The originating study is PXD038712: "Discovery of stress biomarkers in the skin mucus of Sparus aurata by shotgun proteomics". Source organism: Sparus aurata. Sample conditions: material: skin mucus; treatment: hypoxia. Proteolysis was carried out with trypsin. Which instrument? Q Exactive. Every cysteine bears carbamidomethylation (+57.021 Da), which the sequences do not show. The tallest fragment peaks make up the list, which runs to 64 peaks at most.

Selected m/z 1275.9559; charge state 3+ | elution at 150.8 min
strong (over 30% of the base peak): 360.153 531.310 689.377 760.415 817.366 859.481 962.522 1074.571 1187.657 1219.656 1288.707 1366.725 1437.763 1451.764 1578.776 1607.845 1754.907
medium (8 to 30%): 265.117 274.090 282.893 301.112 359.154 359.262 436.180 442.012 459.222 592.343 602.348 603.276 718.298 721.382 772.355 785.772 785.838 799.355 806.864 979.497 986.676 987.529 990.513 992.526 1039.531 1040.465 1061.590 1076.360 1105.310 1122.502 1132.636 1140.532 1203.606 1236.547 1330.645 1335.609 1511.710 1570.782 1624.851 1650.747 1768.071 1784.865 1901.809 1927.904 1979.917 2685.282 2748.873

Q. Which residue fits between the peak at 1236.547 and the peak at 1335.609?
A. Gap: 99.062 | Match: valine (V) | Residue mass: 99.068

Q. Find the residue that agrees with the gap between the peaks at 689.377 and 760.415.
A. The residue mass of alanine (A) is 71.037, which matches the gap of 71.038.

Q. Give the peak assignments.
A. {"359.262": "y3", "531.310": "y5", "602.348": "y6", "689.377": "y7", "760.415": "y8", "859.481": "y9", "1074.571": "y11", "1187.657": "y12", "1288.707": "y13", "1451.764": "y14", "1607.845": "y16", "1754.907": "y17", "359.154": "b4", "603.276": "b6", "718.298": "b7", "817.366": "b8", "1122.502": "b11", "1236.547": "b12", "1335.609": "b13", "1901.809": "b18", "799.355": "b8-H2O", "265.117": "internal YT", "360.153": "internal DPF", "459.222": "internal PFDV"}

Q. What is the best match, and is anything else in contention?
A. ATADPFDVSAFNVNYSDSGLFGVYTISQVASAGDVIK [0.99]

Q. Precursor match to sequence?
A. With a calculated m/z of 1275.9546, the error comes to +1.0 ppm.

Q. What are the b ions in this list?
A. b4, b6, b7, b8, b11, b12, b13 and b18.

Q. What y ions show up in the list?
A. y3, y5, y6, y7, y8, y9, y11, y12, y13, y14, y16 and y17.

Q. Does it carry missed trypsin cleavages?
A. There are none.